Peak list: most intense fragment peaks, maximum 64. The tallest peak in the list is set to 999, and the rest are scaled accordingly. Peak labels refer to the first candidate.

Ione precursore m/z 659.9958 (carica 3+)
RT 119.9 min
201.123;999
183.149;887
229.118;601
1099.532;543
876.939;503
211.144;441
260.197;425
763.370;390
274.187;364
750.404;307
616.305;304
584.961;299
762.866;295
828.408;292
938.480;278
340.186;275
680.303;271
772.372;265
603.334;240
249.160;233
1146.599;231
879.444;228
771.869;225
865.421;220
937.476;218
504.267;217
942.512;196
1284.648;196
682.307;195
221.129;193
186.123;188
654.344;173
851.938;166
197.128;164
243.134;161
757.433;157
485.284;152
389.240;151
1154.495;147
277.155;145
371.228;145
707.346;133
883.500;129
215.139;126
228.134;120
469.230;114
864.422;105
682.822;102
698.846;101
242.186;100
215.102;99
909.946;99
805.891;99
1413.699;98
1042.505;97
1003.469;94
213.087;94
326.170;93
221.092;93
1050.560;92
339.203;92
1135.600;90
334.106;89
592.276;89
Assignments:
ion	m/z
y6-CH4SO	616.305
y6	680.303
y7-CH4SO	763.370
y8-CH4SO	864.422
b9	937.476
b10	1050.560
Likeliest peptide: KPVASYYGALTFGTEAM(+15.99)R
Posterior probability: 60%

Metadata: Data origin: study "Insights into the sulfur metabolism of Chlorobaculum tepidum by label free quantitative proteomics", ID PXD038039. Organism(s): Chlorobaculum tepidum TLS. Recorded for this sample: material: whole cell lysate; time: 40 hours post incubation. Cleavage enzyme: trypsin. The fragmentation method was HCD.